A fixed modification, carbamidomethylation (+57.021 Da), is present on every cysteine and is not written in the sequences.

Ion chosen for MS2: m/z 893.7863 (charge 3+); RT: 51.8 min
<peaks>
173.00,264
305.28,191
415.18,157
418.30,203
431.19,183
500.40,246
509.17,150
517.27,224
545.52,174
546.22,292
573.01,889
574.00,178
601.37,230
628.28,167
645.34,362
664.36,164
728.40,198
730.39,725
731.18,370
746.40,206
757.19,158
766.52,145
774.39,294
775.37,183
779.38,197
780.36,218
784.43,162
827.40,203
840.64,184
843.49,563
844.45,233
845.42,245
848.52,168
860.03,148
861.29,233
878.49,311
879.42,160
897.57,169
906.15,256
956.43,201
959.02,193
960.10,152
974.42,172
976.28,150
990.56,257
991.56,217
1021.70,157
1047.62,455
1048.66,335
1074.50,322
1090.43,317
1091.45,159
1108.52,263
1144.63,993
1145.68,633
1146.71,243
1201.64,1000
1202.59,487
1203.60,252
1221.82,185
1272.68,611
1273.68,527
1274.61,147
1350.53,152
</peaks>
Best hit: SLPTSEMVESCSVAGPGFINVVLSAK
Est. probability: 0.99
Chemical formula: C116H191N29O39S2 | Precursor mass error: +2.8 ppm | Intensity explained: 54% | Bond coverage: 13 of 25 | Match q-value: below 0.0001 | Neutral mass: 2678.337 Da | Residues whose order the peaks leave open: S1-M7, S10-V13, N20-V21, S24-K26
Peak assignments:
* 305.28 = y3
* 418.30 = y4
* 517.27 = y5
* 730.39 = y7
* 843.49 = y8
* 990.56 = y9
* 1047.62 = y10
* 1144.63 = y11
* 573.01 = y11^2+
* 1201.64 = y12
* 601.37 = y12^2+
* 1272.68 = y13
* 746.40 = b7
* 845.42 = b8
* 974.42 = b9
* 827.40 = b8-18
* 956.43 = b9-18
* 173.00 = a2
* 844.45 = y8 isotope
* 1048.66 = y10 isotope
* 1145.68 = y11 isotope
* 1202.59 = y12 isotope
* 1273.68 = y13 isotope

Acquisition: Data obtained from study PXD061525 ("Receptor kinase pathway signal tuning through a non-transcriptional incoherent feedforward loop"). Sample from Arabidopsis thaliana. The sample: treatment: CLE45 peptide; material: roots; dose: 20 nM; time: 3 h treatment; extract: anti-GFP immunoprecipitate, gel lane 15-250 kDa. The proteins were cleaved with trypsin. The instrument was Orbitrap Fusion. Low-resolution MS/MS; allow 0.5 m/z on fragment masses.